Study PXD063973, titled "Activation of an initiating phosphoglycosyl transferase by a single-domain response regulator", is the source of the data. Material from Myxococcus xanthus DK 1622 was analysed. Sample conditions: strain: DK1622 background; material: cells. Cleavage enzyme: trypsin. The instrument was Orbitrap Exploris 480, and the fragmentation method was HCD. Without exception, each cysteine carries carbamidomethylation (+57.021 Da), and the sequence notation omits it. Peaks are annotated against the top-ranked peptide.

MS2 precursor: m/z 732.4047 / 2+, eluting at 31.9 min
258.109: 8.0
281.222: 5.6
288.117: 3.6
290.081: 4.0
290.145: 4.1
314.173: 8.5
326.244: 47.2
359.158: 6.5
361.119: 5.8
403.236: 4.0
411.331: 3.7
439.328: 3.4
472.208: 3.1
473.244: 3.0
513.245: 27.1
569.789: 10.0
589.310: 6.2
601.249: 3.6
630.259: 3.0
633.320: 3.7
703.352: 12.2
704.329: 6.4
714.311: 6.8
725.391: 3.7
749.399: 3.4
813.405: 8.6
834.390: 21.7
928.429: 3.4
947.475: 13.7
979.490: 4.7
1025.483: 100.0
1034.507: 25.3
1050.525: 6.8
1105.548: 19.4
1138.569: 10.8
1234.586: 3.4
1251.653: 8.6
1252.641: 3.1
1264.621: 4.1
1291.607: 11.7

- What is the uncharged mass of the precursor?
  The expression (m/z − 1.00728) × 2 evaluates to 1462.795 Da.

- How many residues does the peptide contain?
  Residue count: 12.

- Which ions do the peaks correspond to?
  y3 +CHR = 472.208; y4 +E = 601.249; y6 +VL = 813.405; y7 +D = 928.429; y8 +P = 1025.483; y8²⁺ = 513.245; y9 +L = 1138.569; y9²⁺ = 569.789; y10 +L = 1251.653; b3 +VLL = 326.244; b4 +L = 439.328; a4 = 411.331; EC internal = 290.081; PDVLEC internal = 714.311

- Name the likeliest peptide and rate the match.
  VLLLPDVLECHR
Conf.: secure
Probable co-eluting peptide: ATGEASLMNWIDR [z=2] - y2 = 290.145; b4 = 359.158; y4 = 589.310; y5 = 703.352; y6 = 834.390; y7 = 947.475; y8 = 1034.507; y9 = 1105.548; y10 = 1234.586; y11 = 1291.607